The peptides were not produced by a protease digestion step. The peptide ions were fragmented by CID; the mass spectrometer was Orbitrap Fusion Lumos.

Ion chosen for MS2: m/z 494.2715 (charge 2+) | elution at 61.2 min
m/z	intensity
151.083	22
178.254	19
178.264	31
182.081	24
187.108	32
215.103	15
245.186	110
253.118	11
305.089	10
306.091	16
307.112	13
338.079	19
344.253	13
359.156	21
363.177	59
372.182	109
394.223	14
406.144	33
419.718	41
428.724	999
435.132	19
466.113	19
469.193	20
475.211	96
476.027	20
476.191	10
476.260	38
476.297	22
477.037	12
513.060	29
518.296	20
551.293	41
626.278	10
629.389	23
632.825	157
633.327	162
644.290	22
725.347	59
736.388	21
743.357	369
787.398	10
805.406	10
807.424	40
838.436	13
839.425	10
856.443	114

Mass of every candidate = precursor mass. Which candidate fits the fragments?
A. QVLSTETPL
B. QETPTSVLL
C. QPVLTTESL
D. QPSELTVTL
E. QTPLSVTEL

B, QETPTSVLL.

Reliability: high
Marked peaks: 245.186 -> y2, 344.253 -> y3, 359.156 -> b3, 626.278 -> b6-H2O, 629.389 -> y6, 644.290 -> b6, 725.347 -> b7-H2O, 743.357 -> b7, 838.436 -> b8-H2O, 856.443 -> b8